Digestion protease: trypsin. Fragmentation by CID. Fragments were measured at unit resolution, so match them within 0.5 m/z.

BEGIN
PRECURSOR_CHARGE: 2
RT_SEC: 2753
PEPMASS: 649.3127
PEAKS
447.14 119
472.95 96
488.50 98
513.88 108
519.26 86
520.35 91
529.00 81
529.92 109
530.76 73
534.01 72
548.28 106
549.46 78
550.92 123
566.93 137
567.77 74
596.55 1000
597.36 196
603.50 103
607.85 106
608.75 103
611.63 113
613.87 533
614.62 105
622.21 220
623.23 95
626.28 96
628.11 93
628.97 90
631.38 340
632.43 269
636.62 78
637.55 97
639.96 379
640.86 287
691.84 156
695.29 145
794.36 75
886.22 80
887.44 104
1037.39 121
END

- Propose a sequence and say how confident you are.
  1) FLDQVM(ox)TSGQR, very high, 99%

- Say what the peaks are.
  y4 (447.14) | y9²⁺ (519.26) | y5 (548.28) | b5 (603.50) | precursor-H2O²⁺ (639.96) | y6 (695.29) | y7 (794.36) | y9 (1037.39)

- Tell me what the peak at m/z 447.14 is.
  The ion y4 accounts for m/z 447.14: the last 4 residues (SGQR), charge 1+.

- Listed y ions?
  y4, y5, y6, y7 and y9.

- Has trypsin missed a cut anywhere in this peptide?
  It has none.

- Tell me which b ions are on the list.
  b5.